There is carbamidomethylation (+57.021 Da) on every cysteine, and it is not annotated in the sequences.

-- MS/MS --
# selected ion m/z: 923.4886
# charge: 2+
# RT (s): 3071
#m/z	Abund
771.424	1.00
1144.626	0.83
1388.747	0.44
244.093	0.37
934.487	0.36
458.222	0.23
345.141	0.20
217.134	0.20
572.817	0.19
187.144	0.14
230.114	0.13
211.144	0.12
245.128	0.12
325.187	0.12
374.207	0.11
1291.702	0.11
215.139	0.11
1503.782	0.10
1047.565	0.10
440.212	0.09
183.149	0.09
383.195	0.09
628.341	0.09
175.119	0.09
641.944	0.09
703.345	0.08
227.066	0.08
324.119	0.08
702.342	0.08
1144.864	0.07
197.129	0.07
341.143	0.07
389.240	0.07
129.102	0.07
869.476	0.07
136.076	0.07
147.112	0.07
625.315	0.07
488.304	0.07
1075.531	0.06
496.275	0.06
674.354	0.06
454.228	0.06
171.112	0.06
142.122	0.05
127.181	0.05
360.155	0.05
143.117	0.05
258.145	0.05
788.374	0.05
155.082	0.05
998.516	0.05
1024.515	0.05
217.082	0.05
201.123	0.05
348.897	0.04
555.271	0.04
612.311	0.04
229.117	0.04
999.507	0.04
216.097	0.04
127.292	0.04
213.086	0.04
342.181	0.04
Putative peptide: LTQDPFPLYPGEVLEK (99%)
Formula: C87H132N18O26
Error: +3.6 ppm
Explained intensity: 83%
Source protein: Major vault protein (MVP, A0A8C0SNT7)
Location: 92-107
Assigned peaks: 129.102 = y1-18, 136.076 = Y immonium, 147.112 = y1, 155.082 = int PG, 183.149 = int PL-28, 187.144 = a2, 197.129 = b2-18, 201.123 = int EV-28, 211.144 = int PL, 213.086 = int DP, 215.139 = b2, 216.097 = int QD-28, 217.134 = int PF-28, 229.117 = int EV, 230.114 = int TQ, 244.093 = int QD, 245.128 = int PF, 258.145 = y2-18, 325.187 = b3-18, 341.143 = int QDP, 342.181 = int PFP, 345.141 = int TQD, 360.155 = int DPF, 374.207 = int PLY, 383.195 = int PGEV, 389.240 = y3, 440.212 = b4-18, 458.222 = b4, 488.304 = y4, 496.275 = int PGEVL, 555.271 = b5, 572.817 = y10^2, 625.315 = int PGEVLE, 674.354 = a6, 702.342 = b6, 771.424 = y7, 934.487 = y8, 1047.565 = y9, 1075.531 = b9, 1144.626 = y10, 1291.702 = y11, 1388.747 = y12, 1503.782 = y13

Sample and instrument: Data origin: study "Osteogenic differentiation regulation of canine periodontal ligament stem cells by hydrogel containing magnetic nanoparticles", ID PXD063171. Sample organism: Canis lupus lupus. Conditions of this sample: material: periodontal ligament stem cells. Digested with trypsin. Data acquired on Q Exactive.